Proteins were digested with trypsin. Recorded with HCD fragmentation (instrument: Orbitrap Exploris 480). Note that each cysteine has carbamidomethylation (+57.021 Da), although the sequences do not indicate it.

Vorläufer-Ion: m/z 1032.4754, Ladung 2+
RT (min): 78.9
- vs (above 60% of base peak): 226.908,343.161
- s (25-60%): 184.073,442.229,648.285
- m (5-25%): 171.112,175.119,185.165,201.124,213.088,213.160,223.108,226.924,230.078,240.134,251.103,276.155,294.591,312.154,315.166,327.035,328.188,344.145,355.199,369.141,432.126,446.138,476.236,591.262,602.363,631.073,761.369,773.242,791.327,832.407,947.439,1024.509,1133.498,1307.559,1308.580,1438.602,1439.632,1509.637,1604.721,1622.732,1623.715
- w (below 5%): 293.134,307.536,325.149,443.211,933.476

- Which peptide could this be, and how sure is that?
  NDLVIAMSSGEDAIGDAEEK
Confidence: 99%
Competing matches: none

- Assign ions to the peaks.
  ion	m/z
y2+	276.155
y4+	476.236
y5+	591.262
y6+	648.285
y7+	761.369
y8+	832.407
y9+	947.439
y11+	1133.498
y13+	1307.559
y14+	1438.602
y15+	1509.637
y16+	1622.732
b2+	230.078
b3+	343.161
b4+	442.229
y16-H2O+	1604.721
b3-H2O+	325.149
a3+	315.166
internal IG	171.112
internal LV-CO	185.165
internal LV	213.160
internal DLV	328.188

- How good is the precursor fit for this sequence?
  theoretical_mz=1032.4755; error=-0.1 ppm.

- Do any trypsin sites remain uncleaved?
  None.

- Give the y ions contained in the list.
  y2, y4, y5, y6, y7, y8, y9, y11, y13, y14, y15 and y16.

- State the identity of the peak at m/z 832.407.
  m/z 832.407: y8+, the last 8 residues (AIGDAEEK), charge 1+.